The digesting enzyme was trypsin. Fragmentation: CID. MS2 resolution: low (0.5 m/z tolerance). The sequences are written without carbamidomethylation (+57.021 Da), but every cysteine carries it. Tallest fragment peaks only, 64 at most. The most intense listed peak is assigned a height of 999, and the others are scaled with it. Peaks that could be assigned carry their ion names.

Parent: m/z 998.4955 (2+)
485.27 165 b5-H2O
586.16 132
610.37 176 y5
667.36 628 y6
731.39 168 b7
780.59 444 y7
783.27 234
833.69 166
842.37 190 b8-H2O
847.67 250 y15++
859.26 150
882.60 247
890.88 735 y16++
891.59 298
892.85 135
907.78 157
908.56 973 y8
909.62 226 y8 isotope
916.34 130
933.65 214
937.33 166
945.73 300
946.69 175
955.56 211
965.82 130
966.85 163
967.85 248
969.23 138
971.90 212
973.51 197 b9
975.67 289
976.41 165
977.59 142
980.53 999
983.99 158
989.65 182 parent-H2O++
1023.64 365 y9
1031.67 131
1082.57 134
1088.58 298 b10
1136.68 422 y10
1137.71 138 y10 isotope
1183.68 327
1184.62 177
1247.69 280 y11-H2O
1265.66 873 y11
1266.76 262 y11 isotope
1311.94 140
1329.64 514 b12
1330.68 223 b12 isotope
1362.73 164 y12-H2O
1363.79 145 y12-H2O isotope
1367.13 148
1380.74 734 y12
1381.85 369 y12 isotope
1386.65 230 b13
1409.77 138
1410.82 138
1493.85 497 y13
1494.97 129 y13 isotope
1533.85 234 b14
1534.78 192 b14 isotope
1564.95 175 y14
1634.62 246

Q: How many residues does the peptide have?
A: Number of residues: 18.

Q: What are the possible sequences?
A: SQSEALDELDKLGFTTNK
Reliability: confident

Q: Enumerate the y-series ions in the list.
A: y5, y6, y7, y8, y9, y10, y11, y12, y13, y14, y15 and y16.